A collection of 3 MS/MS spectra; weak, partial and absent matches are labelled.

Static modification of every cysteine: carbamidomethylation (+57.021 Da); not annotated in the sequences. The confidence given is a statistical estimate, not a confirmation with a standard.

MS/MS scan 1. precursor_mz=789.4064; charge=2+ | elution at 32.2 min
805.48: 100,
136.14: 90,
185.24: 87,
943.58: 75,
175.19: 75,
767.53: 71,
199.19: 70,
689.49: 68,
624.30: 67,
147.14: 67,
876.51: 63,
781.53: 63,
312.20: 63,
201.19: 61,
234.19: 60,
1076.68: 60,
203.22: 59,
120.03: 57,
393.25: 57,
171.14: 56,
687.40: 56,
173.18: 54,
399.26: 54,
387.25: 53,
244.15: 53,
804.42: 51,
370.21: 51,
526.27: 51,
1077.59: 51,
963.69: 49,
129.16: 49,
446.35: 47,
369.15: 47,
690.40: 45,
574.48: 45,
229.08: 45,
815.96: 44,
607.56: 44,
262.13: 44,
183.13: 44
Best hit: MM(+15.99)NEIQQIQVISK, 60%; or M(+15.99)MNEIQQIQVISK, 35%
The peaks do not settle the modification site.
Protein: Signal recognition particle protein (ffh, P57473); Measured neutral mass: 1576.798 Da
Peak identities (best match): y1-H2O at 129.16, y1 at 147.14, y2 at 234.19, b3 at 393.25, y4 at 446.35, y5 at 574.48, y6 at 687.40, y8 at 943.58

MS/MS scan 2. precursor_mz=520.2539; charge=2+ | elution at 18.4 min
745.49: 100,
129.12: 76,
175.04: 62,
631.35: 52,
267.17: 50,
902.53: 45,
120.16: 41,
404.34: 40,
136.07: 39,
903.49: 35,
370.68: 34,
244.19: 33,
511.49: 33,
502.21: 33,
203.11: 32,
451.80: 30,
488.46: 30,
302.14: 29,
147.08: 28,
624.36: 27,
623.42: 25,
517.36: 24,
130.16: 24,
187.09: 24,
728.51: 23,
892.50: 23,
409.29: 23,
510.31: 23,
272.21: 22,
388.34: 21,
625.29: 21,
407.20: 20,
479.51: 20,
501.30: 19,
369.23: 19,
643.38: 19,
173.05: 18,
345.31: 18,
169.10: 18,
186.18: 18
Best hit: M(+15.99)FNNLTQR, 99%
Calculated mass: 1038.4917 Da; Error: +1.5 ppm; Share of listed intensity explained: 37%; Bonds covered: 6 of 7; Protein: Signal recognition particle protein (ffh, P57473); Measured neutral mass: 1038.493 Da
Peak identities: F immonium at 120.16, y1 at 175.04, a2 at 267.17, y3 at 404.34, b3 at 409.29, p-H2O 2+ at 511.49, y4 at 517.36, y5 at 631.35, y6-NH3 at 728.51, y6 at 745.49, y7 at 892.50

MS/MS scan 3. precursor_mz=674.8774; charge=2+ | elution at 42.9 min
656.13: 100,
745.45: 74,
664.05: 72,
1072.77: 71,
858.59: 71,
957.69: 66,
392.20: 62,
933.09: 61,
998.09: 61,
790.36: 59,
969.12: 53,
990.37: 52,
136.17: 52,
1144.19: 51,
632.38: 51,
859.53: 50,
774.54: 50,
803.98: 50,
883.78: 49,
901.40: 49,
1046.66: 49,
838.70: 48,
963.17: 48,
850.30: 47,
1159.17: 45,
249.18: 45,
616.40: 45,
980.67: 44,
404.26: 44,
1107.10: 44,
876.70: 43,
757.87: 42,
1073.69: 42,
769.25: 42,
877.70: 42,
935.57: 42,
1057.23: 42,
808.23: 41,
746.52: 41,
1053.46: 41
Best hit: LYDVLLIDTAGR, 99%
Calculated mass: 1347.7398 Da; Error: +0.3 ppm; Share of listed intensity explained: 34%; Bonds covered: 7 of 11; Protein: Signal recognition particle protein (ffh, P57473); Measured neutral mass: 1347.740 Da
Peak identities: Y immonium at 136.17, a2 at 249.18, b3 at 392.20, y4 at 404.26, y6 at 632.38, y7 at 745.45, y7 isotope at 746.52, y8 at 858.59, y8 isotope at 859.53, y9 at 957.69, b9 at 1046.66, y10 at 1072.77, y10 isotope at 1073.69

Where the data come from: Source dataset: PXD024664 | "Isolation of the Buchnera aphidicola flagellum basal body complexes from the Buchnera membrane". The sample comes from Buchnera aphidicola str. APS (Acyrthosiphon pisum). For digestion, trypsin was used. Measured on Orbitrap Fusion. Low-resolution MS/MS; allow 0.5 m/z on fragment masses.